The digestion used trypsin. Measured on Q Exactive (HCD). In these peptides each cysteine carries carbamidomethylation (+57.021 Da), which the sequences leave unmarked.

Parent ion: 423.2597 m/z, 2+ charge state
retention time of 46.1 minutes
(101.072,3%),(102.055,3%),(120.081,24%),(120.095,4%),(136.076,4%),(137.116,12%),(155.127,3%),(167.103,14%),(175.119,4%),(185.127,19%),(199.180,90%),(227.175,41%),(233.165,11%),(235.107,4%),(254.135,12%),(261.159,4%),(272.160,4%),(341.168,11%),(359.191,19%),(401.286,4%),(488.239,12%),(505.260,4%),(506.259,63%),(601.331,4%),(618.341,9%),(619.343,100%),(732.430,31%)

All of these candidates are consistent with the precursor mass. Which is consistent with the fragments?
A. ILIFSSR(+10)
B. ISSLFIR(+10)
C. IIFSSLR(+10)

A
Ion types: b and y; matched: 7 for A, 2 for B and 4 for C.

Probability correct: 99%
Fragment ions:
mz,ion
619.343,y5+
199.180,a2+
506.259,y4+
227.175,b2+
732.430,y6+
120.081,immonium F
359.191,y3+
185.127,y1+
233.165,internal-IF-CO
261.159,internal-IF
601.331,y5-H2O+
235.107,internal-FS
272.160,y2+